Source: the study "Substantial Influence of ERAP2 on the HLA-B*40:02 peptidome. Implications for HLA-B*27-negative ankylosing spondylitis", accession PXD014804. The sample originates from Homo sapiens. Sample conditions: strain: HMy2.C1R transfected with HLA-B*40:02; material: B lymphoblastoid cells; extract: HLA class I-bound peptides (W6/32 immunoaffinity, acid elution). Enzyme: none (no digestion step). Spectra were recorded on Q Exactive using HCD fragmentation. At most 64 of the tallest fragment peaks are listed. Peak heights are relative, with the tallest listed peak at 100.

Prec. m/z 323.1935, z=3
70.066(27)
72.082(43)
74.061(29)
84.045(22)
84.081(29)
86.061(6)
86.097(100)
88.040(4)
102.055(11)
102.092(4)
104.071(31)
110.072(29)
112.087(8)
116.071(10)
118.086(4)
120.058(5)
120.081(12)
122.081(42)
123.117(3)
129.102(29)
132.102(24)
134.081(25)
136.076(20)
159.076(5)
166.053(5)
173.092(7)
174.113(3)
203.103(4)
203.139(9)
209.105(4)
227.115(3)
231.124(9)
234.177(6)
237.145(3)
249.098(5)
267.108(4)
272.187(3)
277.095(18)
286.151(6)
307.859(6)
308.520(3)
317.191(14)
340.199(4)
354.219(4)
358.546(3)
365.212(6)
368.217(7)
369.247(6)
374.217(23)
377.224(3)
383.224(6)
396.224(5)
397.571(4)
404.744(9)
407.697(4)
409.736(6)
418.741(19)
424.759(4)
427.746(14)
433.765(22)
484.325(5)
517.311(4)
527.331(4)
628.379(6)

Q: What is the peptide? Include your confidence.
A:
* TERLKHAL (prob. 0.99)

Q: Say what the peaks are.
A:
74.061 → a1
84.045 → imm. E-H2O
84.081 → imm. K-NH3
86.097 → imm. L/I
102.055 → imm. E
110.072 → imm. H
112.087 → imm. R-NH3
132.102 → y1
203.103 → a2
203.139 → y2
317.191 → precursor-H2O 3+
340.199 → y3
369.247 → y6 2+
374.217 → b6-H2O 2+
383.224 → b6 2+
409.736 → b7-H2O 2+
418.741 → b7 2+
424.759 → y7-H2O 2+
433.765 → y7 2+
527.331 → internal ERLK
628.379 → b5

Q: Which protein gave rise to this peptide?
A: Glutamate-rich protein 1 (ERICH1, Q86X53), residues 401 to 408.

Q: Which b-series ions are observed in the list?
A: b5, b6 and b7.

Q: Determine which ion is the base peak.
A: m/z 86.097, ion imm. L/I, the immonium ion of leucine or isoleucine.